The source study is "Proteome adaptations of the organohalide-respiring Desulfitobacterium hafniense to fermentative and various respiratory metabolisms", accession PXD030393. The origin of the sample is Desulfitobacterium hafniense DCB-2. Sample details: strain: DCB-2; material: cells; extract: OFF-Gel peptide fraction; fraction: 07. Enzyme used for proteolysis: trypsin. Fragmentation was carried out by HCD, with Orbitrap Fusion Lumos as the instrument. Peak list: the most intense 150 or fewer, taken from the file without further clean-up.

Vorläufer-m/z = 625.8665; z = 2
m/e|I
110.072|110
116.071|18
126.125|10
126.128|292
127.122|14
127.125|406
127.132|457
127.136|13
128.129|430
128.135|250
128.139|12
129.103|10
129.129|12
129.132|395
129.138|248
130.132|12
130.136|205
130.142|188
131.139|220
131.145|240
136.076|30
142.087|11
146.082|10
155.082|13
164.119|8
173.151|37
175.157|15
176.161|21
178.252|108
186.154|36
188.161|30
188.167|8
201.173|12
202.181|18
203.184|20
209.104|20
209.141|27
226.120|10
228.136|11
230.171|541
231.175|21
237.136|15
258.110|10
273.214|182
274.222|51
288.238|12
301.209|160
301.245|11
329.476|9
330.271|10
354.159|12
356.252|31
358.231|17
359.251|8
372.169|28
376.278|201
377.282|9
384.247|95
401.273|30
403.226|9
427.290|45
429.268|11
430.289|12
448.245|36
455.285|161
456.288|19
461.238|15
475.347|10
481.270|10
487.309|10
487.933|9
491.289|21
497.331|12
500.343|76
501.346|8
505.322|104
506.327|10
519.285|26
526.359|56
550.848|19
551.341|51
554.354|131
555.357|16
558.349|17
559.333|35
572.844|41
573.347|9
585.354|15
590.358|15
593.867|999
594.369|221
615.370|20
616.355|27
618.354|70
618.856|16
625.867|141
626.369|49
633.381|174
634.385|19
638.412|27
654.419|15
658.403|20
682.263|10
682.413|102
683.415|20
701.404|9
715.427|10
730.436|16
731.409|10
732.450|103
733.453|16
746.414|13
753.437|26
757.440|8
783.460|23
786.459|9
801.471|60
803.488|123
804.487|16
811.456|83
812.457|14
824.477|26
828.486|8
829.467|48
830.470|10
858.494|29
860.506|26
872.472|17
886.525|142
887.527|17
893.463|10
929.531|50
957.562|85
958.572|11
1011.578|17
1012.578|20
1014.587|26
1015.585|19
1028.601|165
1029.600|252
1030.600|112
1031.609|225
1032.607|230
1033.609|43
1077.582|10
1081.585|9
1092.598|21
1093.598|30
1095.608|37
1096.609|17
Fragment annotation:
376.278: y(1)+
505.322: y(2)+
633.381: y(3)+
732.450: y(4)+
803.488: y(5)+
301.209: b(1)+
448.245: b(2)+
519.285: b(3)+
618.354: b(4)+
746.414: b(5)+
359.251: y(1)-NH3+
487.309: y(2)-H2O+
615.370: y(3)-H2O+
616.355: y(3)-NH3+
715.427: y(4)-NH3+
786.459: y(5)-NH3+
886.525: y(6)-CH4SO+
384.247: b(2)-CH4SO+
455.285: b(3)-CH4SO+
554.354: b(4)-CH4SO+
682.413: b(5)-CH4SO+
811.456: b(6)-CH4SO+
273.214: a(1)+
491.289: a(3)+
590.358: a(4)+
593.867: parent-CH4SO++
625.867: parent++
230.171: whole tag
126.125: reporter ion
126.128: reporter ion
127.122: reporter ion
127.125: reporter ion
127.132: reporter ion
127.136: reporter ion
128.129: reporter ion
128.135: reporter ion
128.139: reporter ion
129.129: reporter ion
129.132: reporter ion
129.138: reporter ion
130.132: reporter ion
130.136: reporter ion
130.142: reporter ion
131.139: reporter ion
131.145: reporter ion
231.175: whole tag M+1
377.282: y(1)+ M+1
456.288: b(3)-CH4SO+ M+1
506.327: y(2)+ M+1
555.357: b(4)-CH4SO+ M+1
594.369: parent-CH4SO++ M+1
626.369: parent++ M+1
634.385: y(3)+ M+1
683.415: b(5)-CH4SO+ M+1
733.453: y(4)+ M+1
804.487: y(5)+ M+1
812.457: b(6)-CH4SO+ M+1
887.527: y(6)-CH4SO+ M+1
Peptide call: [TMT6plex]-AM[Oxidation]AVQEK[TMT6plex]
How sure: 99%
Calculated mass: 1249.7106 Da
Precursor error: +6.3 ppm
Explained intensity: 71%
Cleavages seen: 6 of 6
From protein: Diguanylate cyclase and metal dependent phosphohydrolase (Dhaf_2264, B8FST4)
Position in protein: 476-482
Species: Desulfitobacterium hafniense
Order not fixed by the main ion series: none